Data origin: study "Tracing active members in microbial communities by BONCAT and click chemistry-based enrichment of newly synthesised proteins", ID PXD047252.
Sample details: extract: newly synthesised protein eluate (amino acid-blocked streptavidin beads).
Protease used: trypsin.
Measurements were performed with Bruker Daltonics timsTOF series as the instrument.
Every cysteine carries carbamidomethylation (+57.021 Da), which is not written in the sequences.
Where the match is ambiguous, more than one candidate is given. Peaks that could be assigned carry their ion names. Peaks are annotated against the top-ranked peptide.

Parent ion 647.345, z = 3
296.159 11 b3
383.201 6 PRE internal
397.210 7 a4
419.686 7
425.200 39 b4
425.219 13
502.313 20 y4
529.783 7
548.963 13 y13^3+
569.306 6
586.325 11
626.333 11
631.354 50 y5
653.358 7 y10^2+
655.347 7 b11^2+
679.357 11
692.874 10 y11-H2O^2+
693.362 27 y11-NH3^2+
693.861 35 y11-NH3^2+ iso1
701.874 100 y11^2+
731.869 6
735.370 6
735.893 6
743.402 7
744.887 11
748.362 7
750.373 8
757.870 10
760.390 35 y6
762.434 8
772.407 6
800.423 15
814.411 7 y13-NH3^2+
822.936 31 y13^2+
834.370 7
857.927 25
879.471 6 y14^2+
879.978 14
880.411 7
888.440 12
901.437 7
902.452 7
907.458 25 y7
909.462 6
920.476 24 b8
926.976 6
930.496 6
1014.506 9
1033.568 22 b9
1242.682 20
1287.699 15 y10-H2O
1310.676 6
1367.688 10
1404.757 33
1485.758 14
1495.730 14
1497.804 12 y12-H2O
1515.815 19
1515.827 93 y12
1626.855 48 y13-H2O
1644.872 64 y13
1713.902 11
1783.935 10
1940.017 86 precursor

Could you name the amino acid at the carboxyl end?
Arginine (R).

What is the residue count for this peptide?
Residue count: 16.

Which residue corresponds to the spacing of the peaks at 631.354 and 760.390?
The gap is 129.036, which matches glutamate (E), residue mass 129.043.

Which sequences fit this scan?
[Gln->pyro-Glu]-QALELPRELFEEQAKR
P(correct): 99%